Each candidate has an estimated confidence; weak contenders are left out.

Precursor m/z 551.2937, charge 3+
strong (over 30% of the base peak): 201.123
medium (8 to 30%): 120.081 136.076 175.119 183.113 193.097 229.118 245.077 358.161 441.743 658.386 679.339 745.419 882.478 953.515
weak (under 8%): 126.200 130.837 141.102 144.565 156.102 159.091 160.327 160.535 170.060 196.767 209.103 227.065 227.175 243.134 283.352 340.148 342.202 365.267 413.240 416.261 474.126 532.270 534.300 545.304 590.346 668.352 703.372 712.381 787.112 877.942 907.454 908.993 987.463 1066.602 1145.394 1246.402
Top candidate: DLEDLLAHSIELQR
Assignment confidence: 99%
Modified residues: none
Elemental formula: C71H118N20O25
Monoisotopic mass: 1650.8577 Da
Neutral mass: 1650.859 Da
Order not shown by the fragments: D1-L2, L12-Q13
What each peak is: a2 at 201.123, y6 at 745.419, y7 at 882.478, b2 at 229.118, y8 at 953.515, y5 at 658.386, int(ED) at 245.077, b3 at 358.161, y1 at 175.119, y7 2+ at 441.743, y4 at 545.304, int(AH) at 209.103, y3 at 416.261, int(DLL) at 342.202, y12-H2O 2+ at 703.372, b8 at 907.454, y10 2+ at 590.346, y9 at 1066.602, y12 2+ at 712.381, int(ED-H2O) at 227.065, int(DLLA) at 413.240, b3-H2O at 340.148, int(LL) at 227.175, int(LE) at 243.134

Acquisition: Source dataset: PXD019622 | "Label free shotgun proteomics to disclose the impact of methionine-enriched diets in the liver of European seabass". Sampled organism(s): Dicentrarchus labrax. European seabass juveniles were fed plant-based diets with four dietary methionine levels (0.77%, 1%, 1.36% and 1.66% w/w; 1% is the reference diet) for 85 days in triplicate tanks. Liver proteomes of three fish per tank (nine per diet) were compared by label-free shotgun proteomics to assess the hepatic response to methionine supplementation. The sample: material: liver; time: 85 days of feeding. Proteolysis was carried out with trypsin. Instrument used: Q Exactive.